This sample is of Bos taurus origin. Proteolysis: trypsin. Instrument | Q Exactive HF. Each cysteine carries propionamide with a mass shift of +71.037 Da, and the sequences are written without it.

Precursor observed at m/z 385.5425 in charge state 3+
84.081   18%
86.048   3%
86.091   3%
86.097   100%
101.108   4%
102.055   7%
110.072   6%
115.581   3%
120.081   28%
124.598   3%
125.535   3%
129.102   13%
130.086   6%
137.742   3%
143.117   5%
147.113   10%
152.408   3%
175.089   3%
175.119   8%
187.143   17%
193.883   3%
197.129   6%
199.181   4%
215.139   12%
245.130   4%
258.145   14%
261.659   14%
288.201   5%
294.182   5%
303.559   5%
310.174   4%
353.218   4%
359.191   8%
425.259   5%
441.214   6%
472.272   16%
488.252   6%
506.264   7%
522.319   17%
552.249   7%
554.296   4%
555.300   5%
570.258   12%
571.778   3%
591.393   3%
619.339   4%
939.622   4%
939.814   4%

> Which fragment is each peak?
84.08,immonium K-NH3
86.10,immonium L/I
101.11,a1
102.06,immonium E
120.08,immonium F
129.10,y1-H2O
130.09,y1-NH3
147.11,y1
187.14,internal TL-CO
197.13,internal TL-H2O
215.14,internal TL
258.15,b2
294.18,y2
359.19,b3
441.21,y3
472.27,b4
552.25,y4-H2O
570.26,y4
619.34,y5-CH4SO

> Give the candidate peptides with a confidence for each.
1. KETLLEM(ox)FK (99%)

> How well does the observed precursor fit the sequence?
Error in ppm: +0.3 (calculated m/z 385.5424).